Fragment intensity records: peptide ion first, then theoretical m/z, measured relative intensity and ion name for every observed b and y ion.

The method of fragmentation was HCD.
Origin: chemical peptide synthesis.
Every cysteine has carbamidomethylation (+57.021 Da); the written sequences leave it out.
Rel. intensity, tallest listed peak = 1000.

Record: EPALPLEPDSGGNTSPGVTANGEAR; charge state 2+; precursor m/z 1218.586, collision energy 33
175.119/315 = y1
227.103/153 = b2
246.156/314 = y2
298.140/406 = b3
411.224/251 = b4
432.220/1000 = y4

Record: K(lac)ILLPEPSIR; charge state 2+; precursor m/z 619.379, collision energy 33
175.119/110 = y1
288.203/12 = y2
314.207/436 = b2
349.695/31 = y6++
406.237/4 = y7++
427.292/378 = b3
472.288/287 = y4
540.376/27 = b4
601.330/17 = y5
698.383/1000 = y6
811.467/317 = y7
924.551/856 = y8
1037.635/80 = y9

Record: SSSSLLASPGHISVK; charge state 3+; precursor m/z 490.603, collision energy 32
147.113/545 = y1
175.071/613 = b2
246.181/51 = y2
262.103/84 = b3
333.213/178 = y3
369.219/949 = y7++
412.735/293 = y8++
446.297/70 = y4
462.219/78 = b5
504.795/227 = y10++
569.299/10 = b12++
575.304/76 = b6
604.854/185 = y12++
640.378/198 = y6
648.370/28 = y13++
737.430/787 = y7
824.462/580 = y8
887.447/23 = b10
895.500/1000 = y9
1008.584/174 = y10

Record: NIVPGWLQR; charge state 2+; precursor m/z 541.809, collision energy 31
175.119/60 = y1
228.134/622 = b2
301.674/4 = y4++
303.178/15 = y2
327.203/180 = b3
378.711/227 = y6++
416.262/30 = y3
424.255/1 = b4
428.245/38 = y7++
481.277/1 = b5
602.341/24 = y4
659.362/62 = y5
756.415/1000 = y6
855.484/220 = y7
968.568/2 = y8

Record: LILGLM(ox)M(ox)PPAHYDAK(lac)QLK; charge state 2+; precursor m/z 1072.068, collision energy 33
147.113/150 = y1
227.175/298 = b2
260.197/78 = y2
340.259/40 = b3
388.255/56 = y3
397.281/262 = b4
510.365/52 = b5
588.372/62 = y4
657.400/75 = b6
659.409/204 = y5
670.354/301 = y11++
774.436/109 = y6
937.499/207 = y7
1074.558/229 = y8
1145.595/84 = y9
1242.648/239 = y10
1339.700/1000 = y11
1486.736/70 = y12
1633.771/34 = y13

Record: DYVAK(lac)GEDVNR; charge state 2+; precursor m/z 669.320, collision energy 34
175.119/149 = y1
279.098/663 = b2
289.162/68 = y2
378.166/249 = b3
388.230/193 = y3
445.222/100 = y7++
449.203/60 = b4
480.741/34 = y8++
503.257/123 = y4
530.275/10 = y9++
632.300/85 = y5
649.319/14 = b5
689.321/1000 = y6
889.437/464 = y7
960.474/926 = y8
1059.543/226 = y9

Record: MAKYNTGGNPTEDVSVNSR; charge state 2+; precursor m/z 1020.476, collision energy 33
175.119/204 = y1
262.151/217 = y2
376.194/312 = y3
475.262/95 = y4
562.294/404 = y5
661.363/286 = y6
776.390/275 = y7
905.432/143 = y8
1103.533/1000 = y10
1217.576/95 = y11
1274.597/130 = y12
1331.619/267 = y13
1432.666/153 = y14
1546.709/195 = y15